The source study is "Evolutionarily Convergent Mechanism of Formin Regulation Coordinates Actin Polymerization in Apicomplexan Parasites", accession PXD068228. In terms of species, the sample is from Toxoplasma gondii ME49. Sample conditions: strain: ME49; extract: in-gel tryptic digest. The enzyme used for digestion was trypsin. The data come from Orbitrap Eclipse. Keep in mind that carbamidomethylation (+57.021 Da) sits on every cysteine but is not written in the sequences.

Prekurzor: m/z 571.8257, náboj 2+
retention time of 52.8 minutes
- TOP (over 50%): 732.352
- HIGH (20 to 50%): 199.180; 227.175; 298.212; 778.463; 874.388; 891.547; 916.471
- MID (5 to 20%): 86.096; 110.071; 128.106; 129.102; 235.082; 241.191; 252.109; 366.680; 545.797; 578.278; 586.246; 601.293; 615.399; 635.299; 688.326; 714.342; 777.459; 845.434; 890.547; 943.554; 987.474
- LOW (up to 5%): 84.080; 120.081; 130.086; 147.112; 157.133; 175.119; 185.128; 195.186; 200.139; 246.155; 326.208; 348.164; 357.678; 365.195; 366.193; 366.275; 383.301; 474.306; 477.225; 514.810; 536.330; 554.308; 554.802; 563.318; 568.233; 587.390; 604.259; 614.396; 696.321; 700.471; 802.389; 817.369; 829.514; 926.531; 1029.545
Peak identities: y1 +K 147.112, y5 477.225, y6 +T 578.278, y7 +G 635.299, y8 +P 732.352, y8^2+ 366.680, y9 +L 845.434, y10 +A 916.471, b2 +LL 227.175, b3 +A 298.212, y1-H2O 129.102, y1-NH3 130.086, y8-H2O 714.342, y8-H2O^2+ 357.678, a2 199.180, int LA-CO 157.133, int LA 185.128, imm K-NH3 84.080, imm L/I 86.096
First choice: LLALPGTGGSEK
Confidence in the match: near certain
Modified residues: none
Theoretical neutral mass: 1141.6343 Da
Cleavages seen: 7 of 11
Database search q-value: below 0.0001
Protein match: GCN1, putative (TGME49_231480, S8GK91)
Taxon: Toxoplasma gondii